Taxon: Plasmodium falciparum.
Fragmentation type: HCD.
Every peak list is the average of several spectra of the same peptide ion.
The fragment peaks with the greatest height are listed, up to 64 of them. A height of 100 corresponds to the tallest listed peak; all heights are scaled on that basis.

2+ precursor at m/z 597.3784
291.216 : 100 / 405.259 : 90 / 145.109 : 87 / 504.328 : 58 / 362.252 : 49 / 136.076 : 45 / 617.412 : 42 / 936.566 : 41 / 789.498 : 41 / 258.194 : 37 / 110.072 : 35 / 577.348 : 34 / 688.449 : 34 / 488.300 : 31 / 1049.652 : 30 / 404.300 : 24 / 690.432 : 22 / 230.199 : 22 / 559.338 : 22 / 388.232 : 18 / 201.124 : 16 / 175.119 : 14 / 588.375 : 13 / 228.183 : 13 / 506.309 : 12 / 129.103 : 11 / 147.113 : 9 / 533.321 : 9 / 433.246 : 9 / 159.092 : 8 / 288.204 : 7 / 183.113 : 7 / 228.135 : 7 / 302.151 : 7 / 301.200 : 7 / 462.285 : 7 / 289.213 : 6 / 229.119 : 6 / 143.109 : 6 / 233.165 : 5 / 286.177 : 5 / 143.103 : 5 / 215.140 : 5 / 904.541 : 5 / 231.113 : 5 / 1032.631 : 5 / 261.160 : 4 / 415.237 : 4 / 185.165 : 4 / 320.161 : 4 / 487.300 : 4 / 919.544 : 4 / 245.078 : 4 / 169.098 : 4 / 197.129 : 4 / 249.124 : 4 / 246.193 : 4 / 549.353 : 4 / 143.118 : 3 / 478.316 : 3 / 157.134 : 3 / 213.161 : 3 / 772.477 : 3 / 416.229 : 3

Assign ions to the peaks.
145.109 [whole tag], 185.165 [internal LV-CO], 213.161 [internal LV], 230.199 [a1+], 231.113 [internal FT-H2O], 249.124 [internal FT], 258.194 [b1+], 286.177 [internal TAL], 291.216 [y1+], 302.151 [internal FTA-H2O], 320.161 [internal FTA], 388.232 [y2-NH3+], 405.259 [b2+], 433.246 [internal FTAL], 478.316 [a3+], 487.300 [y3-NH3+], 488.300 [b3-H2O+], 504.328 [y3+], 506.309 [b3+], 549.353 [a4+], 559.338 [b4-H2O+], 577.348 [b4+], 588.375 [parent-H2O++], 617.412 [y4+], 688.449 [y5+], 690.432 [b5+], 772.477 [y6-NH3+], 789.498 [b6+], 919.544 [y7-NH3+], 936.566 [y7+]

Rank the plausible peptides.
[iTRAQ4plex]-LFTALVNK[iTRAQ4plex] - 0.99

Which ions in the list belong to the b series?
b1, b2, b3, b4, b5 and b6.